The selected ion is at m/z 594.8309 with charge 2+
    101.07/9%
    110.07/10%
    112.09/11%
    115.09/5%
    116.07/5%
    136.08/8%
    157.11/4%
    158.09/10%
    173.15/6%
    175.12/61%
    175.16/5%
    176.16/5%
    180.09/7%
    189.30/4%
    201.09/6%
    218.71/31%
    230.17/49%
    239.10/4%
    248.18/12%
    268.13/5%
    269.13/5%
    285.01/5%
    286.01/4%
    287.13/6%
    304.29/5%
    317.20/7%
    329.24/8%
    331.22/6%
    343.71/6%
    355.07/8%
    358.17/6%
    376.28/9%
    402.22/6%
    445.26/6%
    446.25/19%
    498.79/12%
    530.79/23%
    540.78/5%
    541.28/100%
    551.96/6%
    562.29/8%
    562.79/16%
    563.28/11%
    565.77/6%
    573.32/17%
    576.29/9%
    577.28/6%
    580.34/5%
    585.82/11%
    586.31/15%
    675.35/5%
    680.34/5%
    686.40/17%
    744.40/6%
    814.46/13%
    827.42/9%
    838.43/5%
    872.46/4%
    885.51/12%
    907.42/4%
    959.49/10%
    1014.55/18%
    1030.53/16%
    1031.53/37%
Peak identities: 175.12 (y1 +R), 744.40 (y6), 872.46 (y7 +Q), 317.20 (b1 +(+229.16)-S), 445.26 (b2 +Q), 573.32 (b3 +Q), 686.40 (b4 +L), 814.46 (b5 +Q), 885.51 (b6 +A), 1014.55 (b7 +E), 157.11 (y1-H2O), 158.09 (y1-NH3), 287.13 (y2-NH3), 358.17 (y3-NH3), 585.82 (p-H2O^2+), 586.31 (p-NH3^2+), 101.07 (immonium Q), 112.09 (immonium R-NH3), 230.17 (intact tag)
ID: (+229.16)-SQQLQAER
P(correct): 0.99
Precursor mass error: +0.9 ppm
Bond coverage: 7 of 7
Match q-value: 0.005

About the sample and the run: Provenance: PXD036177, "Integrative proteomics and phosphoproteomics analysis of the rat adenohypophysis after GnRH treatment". Sample organism: Rattus norvegicus. Sample details: material: adenohypophysis; multiplexed conditions: negative control and GnRH (gonadorelin) treated. Cleaved with trypsin. Fragment spectra were generated by HCD and measured on Q Exactive HF.